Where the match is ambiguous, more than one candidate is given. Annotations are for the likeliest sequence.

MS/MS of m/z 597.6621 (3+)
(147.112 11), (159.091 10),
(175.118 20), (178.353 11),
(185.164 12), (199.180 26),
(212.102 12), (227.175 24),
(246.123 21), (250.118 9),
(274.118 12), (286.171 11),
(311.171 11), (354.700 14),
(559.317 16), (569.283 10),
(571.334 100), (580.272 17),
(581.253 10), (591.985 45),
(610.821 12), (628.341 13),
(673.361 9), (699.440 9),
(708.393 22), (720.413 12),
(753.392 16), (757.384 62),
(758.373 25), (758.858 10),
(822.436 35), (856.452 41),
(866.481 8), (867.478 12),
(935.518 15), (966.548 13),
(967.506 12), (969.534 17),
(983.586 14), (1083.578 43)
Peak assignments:
175.118: y1 +R
571.334: y4 +PWI
286.171: y4^2
708.393: y5 +H
354.700: y5^2
822.436: y6 +N
935.518: y7 +L
559.317: y14^3
628.341: b6
757.384: b7 +E
856.452: b8 +V
969.534: b9 +L
1083.578: b10 +N
610.821: b11^2 +H
591.985: p-NH3^3
159.091: immonium W
Likeliest peptide: DRLTAAEVLNHPWIR
Posterior probability: 99%
Modified residues: none
Chemical formula: C80H127N25O22
Calculated mass: 1789.9588 Da
Error: +3.2 ppm
Intensity explained: 59%
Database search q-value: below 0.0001
Precursor neutral mass: 1789.964 Da

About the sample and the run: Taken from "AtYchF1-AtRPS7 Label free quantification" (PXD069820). The analysed material came from Arabidopsis thaliana. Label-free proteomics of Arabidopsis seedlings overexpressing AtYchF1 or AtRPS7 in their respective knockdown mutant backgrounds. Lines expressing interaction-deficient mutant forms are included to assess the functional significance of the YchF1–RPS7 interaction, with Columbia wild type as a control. Sample conditions: material: whole seedlings; time: 11 days old. Enzymatic digestion was performed using trypsin. Spectra were acquired by HCD fragmentation; the instrument was Orbitrap Fusion Lumos.